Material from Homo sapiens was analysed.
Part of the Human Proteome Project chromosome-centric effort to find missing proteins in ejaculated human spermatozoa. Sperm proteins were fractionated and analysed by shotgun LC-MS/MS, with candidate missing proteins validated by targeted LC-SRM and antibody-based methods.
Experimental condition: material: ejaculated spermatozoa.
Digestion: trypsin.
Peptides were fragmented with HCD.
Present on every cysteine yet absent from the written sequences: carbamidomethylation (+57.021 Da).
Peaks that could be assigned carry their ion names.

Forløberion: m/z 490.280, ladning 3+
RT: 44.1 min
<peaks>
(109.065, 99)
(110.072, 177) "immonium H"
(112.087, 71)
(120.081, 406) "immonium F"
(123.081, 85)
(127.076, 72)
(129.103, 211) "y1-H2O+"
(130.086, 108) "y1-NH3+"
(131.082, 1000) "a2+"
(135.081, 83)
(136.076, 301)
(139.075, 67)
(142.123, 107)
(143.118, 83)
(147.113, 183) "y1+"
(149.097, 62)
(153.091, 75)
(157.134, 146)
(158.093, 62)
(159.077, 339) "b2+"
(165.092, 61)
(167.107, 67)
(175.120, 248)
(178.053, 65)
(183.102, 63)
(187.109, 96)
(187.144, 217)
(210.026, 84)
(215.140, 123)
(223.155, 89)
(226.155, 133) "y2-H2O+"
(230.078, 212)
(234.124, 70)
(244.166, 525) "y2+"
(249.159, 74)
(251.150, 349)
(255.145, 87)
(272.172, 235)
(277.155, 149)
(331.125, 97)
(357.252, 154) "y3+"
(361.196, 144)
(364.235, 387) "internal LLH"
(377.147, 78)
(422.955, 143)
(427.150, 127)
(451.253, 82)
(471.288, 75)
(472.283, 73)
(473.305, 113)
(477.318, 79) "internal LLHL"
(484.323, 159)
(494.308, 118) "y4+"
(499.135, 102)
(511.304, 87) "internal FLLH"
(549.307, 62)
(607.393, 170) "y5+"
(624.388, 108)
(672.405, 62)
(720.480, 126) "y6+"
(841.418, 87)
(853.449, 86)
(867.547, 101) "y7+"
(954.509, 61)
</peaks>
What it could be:
* SAITNNFLLHLPK selected as M+1	40%
* SAITN[Deamidated]NFLLHLPK	25%
* SAITNN[Deamidated]FLLHLPK	20%
Organism: Homo sapiens; Observed mass: 1467.818 Da (M+1 peak)